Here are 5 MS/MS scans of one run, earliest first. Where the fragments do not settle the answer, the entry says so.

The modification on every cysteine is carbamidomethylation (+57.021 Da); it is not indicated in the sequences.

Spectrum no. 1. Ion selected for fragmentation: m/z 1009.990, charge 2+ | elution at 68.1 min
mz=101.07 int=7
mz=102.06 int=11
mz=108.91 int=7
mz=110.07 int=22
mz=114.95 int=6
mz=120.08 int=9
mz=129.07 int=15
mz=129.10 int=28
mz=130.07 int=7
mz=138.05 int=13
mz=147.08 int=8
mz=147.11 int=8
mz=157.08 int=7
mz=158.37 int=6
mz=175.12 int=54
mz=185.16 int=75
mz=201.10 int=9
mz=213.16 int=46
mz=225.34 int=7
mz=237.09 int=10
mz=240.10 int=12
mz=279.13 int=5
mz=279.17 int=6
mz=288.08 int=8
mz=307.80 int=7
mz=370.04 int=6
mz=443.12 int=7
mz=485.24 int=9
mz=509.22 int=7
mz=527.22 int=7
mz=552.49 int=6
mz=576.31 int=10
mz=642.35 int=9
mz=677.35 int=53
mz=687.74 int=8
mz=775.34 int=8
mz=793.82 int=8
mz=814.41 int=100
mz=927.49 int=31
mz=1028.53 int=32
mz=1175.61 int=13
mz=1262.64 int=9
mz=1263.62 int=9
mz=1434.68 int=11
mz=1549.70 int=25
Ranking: {"VIEQN[Deamidated]GDSFTIHTNSSLR": 0.98}
Identified fragments: 101.07 [imm. Q] | 102.06 [imm. E] | 110.07 [imm. H] | 120.08 [imm. F] | 175.12 [y1] | 185.16 [a2] | 213.16 [b2] | 576.31 [y5] | 677.35 [y6] | 814.41 [y7] | 927.49 [y8] | 1028.53 [y9] | 1175.61 [y10] | 1262.64 [y11] | 1434.68 [y13] | 1549.70 [y14]

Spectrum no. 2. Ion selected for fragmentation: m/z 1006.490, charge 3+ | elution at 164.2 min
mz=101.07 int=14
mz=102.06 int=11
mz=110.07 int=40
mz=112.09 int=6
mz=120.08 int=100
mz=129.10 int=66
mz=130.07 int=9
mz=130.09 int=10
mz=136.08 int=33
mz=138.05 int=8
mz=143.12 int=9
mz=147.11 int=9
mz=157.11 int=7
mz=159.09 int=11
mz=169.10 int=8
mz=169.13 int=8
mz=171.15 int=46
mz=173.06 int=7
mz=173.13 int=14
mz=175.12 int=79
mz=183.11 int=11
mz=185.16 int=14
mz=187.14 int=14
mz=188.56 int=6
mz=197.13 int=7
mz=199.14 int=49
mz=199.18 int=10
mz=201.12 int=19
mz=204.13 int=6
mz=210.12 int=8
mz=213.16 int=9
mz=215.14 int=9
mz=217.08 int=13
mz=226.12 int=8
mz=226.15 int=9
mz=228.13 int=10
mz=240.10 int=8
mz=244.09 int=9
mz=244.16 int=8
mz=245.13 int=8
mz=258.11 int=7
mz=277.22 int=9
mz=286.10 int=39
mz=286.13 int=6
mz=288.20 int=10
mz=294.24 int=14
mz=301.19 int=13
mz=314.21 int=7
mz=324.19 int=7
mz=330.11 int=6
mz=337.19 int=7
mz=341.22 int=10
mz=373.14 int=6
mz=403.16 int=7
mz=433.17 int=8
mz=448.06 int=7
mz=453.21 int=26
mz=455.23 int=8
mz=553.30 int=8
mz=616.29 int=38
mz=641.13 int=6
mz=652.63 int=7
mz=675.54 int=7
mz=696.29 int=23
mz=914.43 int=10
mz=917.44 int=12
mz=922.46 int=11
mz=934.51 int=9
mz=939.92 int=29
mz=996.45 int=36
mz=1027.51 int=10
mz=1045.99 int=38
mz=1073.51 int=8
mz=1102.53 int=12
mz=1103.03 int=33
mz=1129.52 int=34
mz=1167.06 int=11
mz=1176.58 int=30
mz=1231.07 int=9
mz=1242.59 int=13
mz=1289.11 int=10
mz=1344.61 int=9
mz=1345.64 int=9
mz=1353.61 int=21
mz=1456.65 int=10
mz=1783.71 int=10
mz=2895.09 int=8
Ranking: {"VVIEDEQ[Deamidated]LVLGASQEPVGRWDQDYDR": 0.90}
Identified fragments: 101.07 [imm. Q] | 102.06 [imm. E] | 112.09 [imm. R-NH3] | 136.08 [imm. Y] | 157.11 [y1-H2O] | 159.09 [imm. W] | 171.15 [a2] | 175.12 [y1] | 199.14 [b2] | 341.22 [int(VLGA)] | 453.21 [y3] | 696.29 [y5] | 939.92 [y16^2] | 996.45 [y17^2] | 1045.99 [y18^2] | 1102.53 [y19^2] | 1167.06 [y20^2] | 1289.11 [y22^2] | 1344.61 [y23-H2O^2] | 1353.61 [y23^2]

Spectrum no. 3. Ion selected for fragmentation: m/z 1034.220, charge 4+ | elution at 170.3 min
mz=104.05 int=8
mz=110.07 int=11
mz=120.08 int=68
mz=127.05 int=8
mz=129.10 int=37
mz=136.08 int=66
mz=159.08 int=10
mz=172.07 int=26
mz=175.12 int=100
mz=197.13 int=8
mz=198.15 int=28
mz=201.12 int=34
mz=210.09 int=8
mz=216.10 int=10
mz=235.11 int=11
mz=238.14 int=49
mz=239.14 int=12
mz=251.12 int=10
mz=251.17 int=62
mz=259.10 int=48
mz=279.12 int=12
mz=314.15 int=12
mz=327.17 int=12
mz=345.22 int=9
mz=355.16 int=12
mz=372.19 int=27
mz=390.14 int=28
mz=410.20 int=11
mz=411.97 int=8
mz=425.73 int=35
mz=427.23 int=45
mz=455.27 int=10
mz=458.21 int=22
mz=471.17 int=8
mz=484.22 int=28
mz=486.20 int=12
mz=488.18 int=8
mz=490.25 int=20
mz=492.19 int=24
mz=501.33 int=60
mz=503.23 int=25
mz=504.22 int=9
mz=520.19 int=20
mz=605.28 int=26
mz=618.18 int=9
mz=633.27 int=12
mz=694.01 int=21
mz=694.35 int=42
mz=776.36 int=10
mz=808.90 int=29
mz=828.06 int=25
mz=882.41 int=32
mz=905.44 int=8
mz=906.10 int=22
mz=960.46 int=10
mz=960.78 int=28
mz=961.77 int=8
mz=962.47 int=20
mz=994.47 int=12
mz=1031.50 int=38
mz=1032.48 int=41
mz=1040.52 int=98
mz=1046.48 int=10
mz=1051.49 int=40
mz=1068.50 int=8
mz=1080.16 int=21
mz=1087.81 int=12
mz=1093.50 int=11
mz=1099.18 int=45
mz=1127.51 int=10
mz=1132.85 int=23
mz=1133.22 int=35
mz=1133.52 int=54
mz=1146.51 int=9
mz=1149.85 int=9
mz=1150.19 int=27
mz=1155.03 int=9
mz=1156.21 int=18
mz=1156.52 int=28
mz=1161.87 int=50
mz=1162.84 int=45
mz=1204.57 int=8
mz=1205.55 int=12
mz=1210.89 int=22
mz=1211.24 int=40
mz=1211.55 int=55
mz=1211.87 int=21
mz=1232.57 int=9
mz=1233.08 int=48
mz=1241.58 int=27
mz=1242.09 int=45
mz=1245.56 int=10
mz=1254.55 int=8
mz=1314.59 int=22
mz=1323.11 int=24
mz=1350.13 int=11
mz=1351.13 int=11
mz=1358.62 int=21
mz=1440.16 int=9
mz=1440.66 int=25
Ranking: {"LSGNMFSTGSGN[Deamidated]TYAYGVMDSGYRPNLSPEEAYDLGRR": 0.75, "LSGNMFSTGSGNTYAYGVMDSGYRPNLSPEEAYDLGRR selected as M+1": 0.15}
A deamidated peptide is hard to tell from a heavier isotope of the unmodified one.
Identified fragments (top candidate): 104.05 [imm. M] | 120.08 [imm. F] | 136.08 [imm. Y] | 159.08 [int(TG)] | 172.07 [int(GN)] | 175.12 [y1] | 201.12 [b2] | 235.11 [int(FS)] | 251.12 [int(MF-CO)] | 251.17 [y4^2] | 259.10 [int(SGN)] | 279.12 [int(MF)] | 327.17 [y8^3] | 355.16 [b4-NH3] | 372.19 [b4] | 390.14 [int(SGNM)] | 425.73 [y7^2] | 486.20 [b5-NH3] | 490.25 [y8^2] | 501.33 [y4] | 503.23 [b5] | 633.27 [b6-NH3] | 694.01 [y18^3] | 694.35 [y12-H2O^2] | 808.90 [y14^2] | 828.06 [y22^3] | 882.41 [y23^3] | 906.10 [y24^3] | 960.46 [y25^3] | 962.47 [y8-NH3] | 1031.50 [y18-H2O^2] | 1032.48 [y27^3] | 1040.52 [y18^2] | 1051.49 [y28^3] | 1155.03 [y20-NH3^2] | 1204.57 [y21-NH3^2] | 1232.57 [y22-H2O^2] | 1233.08 [y22-NH3^2] | 1241.58 [y22^2] | 1242.09 [y22^2 isotope] | 1314.59 [y23-NH3^2] | 1323.11 [y23^2] | 1350.13 [y24-NH3^2] | 1358.62 [y24^2] | 1440.16 [y25^2] | 1440.66 [y25^2 isotope]

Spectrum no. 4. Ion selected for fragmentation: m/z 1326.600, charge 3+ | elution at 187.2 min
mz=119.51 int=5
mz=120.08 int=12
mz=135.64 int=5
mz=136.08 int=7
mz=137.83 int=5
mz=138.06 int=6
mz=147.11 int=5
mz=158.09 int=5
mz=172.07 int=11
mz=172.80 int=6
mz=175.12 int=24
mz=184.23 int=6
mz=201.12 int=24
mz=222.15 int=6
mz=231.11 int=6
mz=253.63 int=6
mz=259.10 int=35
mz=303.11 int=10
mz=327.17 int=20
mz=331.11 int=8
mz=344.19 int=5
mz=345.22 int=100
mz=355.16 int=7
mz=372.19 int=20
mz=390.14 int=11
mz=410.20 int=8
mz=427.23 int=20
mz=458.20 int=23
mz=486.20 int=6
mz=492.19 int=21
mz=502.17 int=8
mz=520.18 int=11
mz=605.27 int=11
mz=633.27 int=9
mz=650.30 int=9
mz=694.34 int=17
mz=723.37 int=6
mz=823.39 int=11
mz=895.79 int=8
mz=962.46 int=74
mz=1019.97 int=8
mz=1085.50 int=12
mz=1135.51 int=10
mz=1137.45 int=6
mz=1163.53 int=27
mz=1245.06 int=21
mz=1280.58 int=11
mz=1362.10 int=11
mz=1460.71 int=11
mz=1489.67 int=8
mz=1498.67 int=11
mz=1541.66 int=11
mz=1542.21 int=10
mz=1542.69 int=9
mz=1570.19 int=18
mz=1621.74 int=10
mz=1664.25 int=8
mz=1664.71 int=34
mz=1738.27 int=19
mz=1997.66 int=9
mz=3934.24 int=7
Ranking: {"LSGNMFSTGSGN[Deamidated]TYAYGVMDSGYRPNLSPEEAYDLGR": 0.55, "LSGNMFSTGSGNTYAYGVMDSGYRPNLSPEEAYDLGR selected as M+1": 0.35}
A deamidated peptide is hard to tell from a heavier isotope of the unmodified one.
Identified fragments (top candidate): 120.08 [imm. F] | 136.08 [imm. Y] | 158.09 [y1-NH3] | 172.07 [int(GN)] | 175.12 [y1] | 201.12 [b2] | 259.10 [int(SGN)] | 303.11 [int(GNM)] | 344.19 [a4] | 345.22 [y3] | 355.16 [b4-NH3] | 372.19 [b4] | 390.14 [int(SGNM)] | 486.20 [b5-NH3] | 633.27 [b6-NH3] | 650.30 [b6] | 694.34 [y6] | 823.39 [y7] | 962.46 [y17^2] | 1019.97 [y18^2] | 1085.50 [y19^2] | 1137.45 [b12-NH3] | 1163.53 [y21^2] | 1245.06 [y22^2] | 1280.58 [y23^2] | 1362.10 [y24^2] | 1460.71 [y13] | 1489.67 [y27-H2O^2] | 1498.67 [y27^2] | 1542.21 [y28^2] | 1664.71 [y31^2] | 1738.27 [y32^2]

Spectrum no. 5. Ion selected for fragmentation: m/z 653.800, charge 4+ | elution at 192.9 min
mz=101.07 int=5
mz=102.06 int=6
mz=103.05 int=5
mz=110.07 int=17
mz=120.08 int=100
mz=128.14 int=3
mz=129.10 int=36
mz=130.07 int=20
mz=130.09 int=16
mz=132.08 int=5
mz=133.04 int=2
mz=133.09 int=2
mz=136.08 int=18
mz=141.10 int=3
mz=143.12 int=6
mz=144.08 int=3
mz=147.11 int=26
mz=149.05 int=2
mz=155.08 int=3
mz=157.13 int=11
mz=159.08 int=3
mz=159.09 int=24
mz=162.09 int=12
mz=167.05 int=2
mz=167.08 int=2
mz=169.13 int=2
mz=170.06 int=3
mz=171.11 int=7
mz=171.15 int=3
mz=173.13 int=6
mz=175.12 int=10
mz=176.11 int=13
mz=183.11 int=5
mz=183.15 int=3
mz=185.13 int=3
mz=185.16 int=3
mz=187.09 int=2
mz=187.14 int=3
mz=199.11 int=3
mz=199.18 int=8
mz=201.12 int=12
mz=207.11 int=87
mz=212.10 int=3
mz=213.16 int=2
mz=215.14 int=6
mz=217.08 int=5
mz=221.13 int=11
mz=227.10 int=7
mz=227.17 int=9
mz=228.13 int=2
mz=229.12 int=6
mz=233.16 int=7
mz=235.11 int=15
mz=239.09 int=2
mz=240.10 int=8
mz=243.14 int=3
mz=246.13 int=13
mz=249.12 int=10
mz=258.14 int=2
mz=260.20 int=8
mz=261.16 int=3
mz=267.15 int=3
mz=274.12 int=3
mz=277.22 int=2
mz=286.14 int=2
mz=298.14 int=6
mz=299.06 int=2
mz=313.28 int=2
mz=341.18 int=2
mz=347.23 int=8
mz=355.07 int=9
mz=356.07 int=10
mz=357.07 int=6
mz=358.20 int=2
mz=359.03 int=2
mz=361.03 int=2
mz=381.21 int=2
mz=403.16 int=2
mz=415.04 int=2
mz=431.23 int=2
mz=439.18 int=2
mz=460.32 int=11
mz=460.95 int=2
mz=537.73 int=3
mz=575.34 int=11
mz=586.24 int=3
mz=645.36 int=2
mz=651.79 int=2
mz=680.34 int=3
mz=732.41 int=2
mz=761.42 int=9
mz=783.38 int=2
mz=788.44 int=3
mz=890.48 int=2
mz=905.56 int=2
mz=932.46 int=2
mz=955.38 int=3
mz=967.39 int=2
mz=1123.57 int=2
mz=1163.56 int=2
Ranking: {"SFFTDDDKQDHLSWEWN[Deamidated]LSIK": 0.90}
Identified fragments: 101.07 [imm. Q] | 102.06 [imm. E] | 110.07 [imm. H] | 120.08 [imm. F] | 129.10 [y1-H2O] | 130.09 [y1-NH3] | 147.11 [y1] | 159.09 [imm. W] | 173.13 [int(LS-CO)] | 183.11 [int(LS-H2O)] | 201.12 [int(LS)] | 207.11 [a2] | 217.08 [int(TD)] | 221.13 [int(FT-CO)] | 229.12 [int(N[Deamidated]L)] | 235.11 [b2] | 249.12 [int(FT)] | 260.20 [y2] | 274.12 [int(SW)] | 347.23 [y3] | 381.21 [y6^2] | 403.16 [int(SWE)] | 460.32 [y4] | 575.34 [y5] | 761.42 [y6] | 890.48 [y7] | 1163.56 [y9]

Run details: Derived from Homo sapiens. Recorded for this sample: material: peripheral blood mononuclear cells; treatment: untreated control; extract: cytoplasmic proteins; method: LC-MS/MS, Q Exactive. The digestion used trypsin. Fragmentation was done with HCD.